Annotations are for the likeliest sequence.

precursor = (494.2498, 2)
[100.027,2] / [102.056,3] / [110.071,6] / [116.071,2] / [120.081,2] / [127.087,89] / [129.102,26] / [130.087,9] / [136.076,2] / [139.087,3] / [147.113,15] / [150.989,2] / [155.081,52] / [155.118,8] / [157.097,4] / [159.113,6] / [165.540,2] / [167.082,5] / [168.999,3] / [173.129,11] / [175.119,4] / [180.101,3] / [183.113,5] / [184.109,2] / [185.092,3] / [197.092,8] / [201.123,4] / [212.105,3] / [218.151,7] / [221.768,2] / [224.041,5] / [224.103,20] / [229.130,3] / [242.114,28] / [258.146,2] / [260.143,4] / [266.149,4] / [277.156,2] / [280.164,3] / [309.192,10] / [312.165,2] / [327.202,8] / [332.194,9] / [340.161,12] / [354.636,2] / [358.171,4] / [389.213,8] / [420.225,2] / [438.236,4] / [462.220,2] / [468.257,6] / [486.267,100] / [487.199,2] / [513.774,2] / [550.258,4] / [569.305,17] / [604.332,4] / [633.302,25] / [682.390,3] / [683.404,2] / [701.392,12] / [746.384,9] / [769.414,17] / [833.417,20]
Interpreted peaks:
- y1, 147.113
- y3, 332.194
- y4, 389.213
- y5, 486.267
- y6, 633.302
- y7, 746.384
- y8, 833.417
- b2, 155.081
- b3, 242.114
- y1-H2O, 129.102
- y1-NH3, 130.087
- y2-NH3, 258.146
- y6-CH4SO, 569.305
- y7-CH4SO, 682.390
- b3-H2O, 224.103
- b5-CH4SO, 438.236
- a2, 127.087
- PS-CO internal, 157.097
- PS-H2O internal, 167.082
- SI-CO internal, 173.129
- SI-H2O internal, 183.113
- PS internal, 185.092
- SI internal, 201.123
- PGG internal, 212.105
- PGGQ internal, 340.161
Leading candidate: GPSIM[+15.9949]PGGQK
Estimated confidence: 0.99
Next best: -
Formula: C41H70N12O14S
Share of listed intensity explained: 74%
Backbone bonds with an ion: 7 of 9
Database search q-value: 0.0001
Protein match: 6-phosphogluconate dehydrogenase, NADP(+)-dependent, decarboxylating (gndA, P80859)
Protein's organism: Bacillus subtilis
Order taken from the database: G1-P2, G8-Q9

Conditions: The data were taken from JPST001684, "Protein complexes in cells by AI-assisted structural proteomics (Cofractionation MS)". Organism: Bacillus subtilis subsp. subtilis str. 168. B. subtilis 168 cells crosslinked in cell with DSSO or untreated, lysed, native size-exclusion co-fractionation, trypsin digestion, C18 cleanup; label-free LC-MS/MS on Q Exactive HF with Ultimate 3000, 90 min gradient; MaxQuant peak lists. Conditions of this sample: strain: 168. The enzyme used for digestion was trypsin.